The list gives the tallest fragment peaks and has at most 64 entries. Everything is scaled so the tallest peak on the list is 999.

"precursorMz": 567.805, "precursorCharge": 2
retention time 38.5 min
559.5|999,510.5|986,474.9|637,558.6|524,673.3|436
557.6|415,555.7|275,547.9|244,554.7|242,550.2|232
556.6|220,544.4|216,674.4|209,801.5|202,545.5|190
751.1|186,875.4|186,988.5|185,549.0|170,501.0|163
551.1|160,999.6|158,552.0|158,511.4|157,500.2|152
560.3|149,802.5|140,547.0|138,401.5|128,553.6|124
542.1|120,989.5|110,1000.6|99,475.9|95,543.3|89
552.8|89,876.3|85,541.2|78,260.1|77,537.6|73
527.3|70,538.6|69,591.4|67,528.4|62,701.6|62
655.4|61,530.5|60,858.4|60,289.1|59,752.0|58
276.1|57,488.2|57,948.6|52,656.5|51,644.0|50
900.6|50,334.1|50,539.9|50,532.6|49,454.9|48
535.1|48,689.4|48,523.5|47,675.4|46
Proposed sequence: DAFKENAVIK (confidence 0.90)
PTMs: none; Share of listed intensity explained: 41%; Bond coverage: 7 of 9; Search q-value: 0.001; Precursor neutral mass: 1133.595 Da; Stretches of unproven order: N6-V8
Assignments: 260.1 = y2+, 334.1 = b3+, 401.5 = y7++, 474.9 = y8++, 510.5 = y9++, 527.3 = y5-NH3+, 544.4 = y5+, 558.6 = precursor-H2O++, 591.4 = b5+, 655.4 = y6-H2O+, 673.3 = y6+, 674.4 = y6+ iso1, 801.5 = y7+, 858.4 = b8-NH3+, 875.4 = b8+, 876.3 = b8+ iso1, 948.6 = y8+, 988.5 = b9+, 989.5 = b9+ iso1

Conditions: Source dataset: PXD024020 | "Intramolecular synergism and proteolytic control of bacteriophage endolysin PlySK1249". Species in the dataset: Streptococcus agalactiae FSL S3-026 and Streptococcus dysgalactiae subsp. equisimilis SK1249. Cleaved with trypsin. MS2 resolution: low (0.5 m/z tolerance).